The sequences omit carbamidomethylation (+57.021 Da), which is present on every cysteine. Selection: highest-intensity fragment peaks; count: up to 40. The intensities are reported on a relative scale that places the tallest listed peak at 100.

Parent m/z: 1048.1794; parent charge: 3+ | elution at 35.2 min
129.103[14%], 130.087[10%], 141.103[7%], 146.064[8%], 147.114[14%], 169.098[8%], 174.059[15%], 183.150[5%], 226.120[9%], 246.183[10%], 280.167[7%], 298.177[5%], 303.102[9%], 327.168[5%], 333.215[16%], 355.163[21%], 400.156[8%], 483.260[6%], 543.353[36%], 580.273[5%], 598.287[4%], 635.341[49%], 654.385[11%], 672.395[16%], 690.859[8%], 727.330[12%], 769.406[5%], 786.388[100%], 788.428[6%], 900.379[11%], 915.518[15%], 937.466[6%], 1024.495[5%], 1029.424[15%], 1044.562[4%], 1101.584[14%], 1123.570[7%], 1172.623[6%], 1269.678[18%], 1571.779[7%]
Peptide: DSTTLAWHLWNRMMEPAGEKDEPLSVK via the M+1 peak (confidence 85%); DSTTLAWHLWN[+0.9840]RMMEPAGEKDEPLSVK (confidence 5%)
Calculated mass: 3140.5059 Da | Matched intensity: 58% | Protein match: Phospholipase B1, membrane-associated (PLB1, Q6P1J6) | Observed mass: 3141.516 Da (M+1 peak) | Residues the ladder does not order: D1-E15, K20-D21, P23-L24
Fragment ions under the best match: 635.341 y12++ | 543.353 y5 | 355.163 internal EPAG | 1269.678 y12 | 672.395 y6 | 333.215 y3 | 915.518 y8 | 1101.584 y10 | 147.114 y1 | 129.103 y1-H2O | 654.385 y6-H2O | 246.183 y2 | 130.087 y1-NH3 | 226.120 internal PAG | 169.098 internal PA | 690.859 y13-H2O++ | 280.167 internal PLS-H2O | 141.103 internal PA-CO | 483.260 internal PAGEK | 1172.623 y11 | 769.406 y7-H2O | 298.177 internal PLS | 1044.562 y9 | 598.287 internal PAGEKD

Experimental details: The material is from Homo sapiens. Note that fragmentation was by HCD.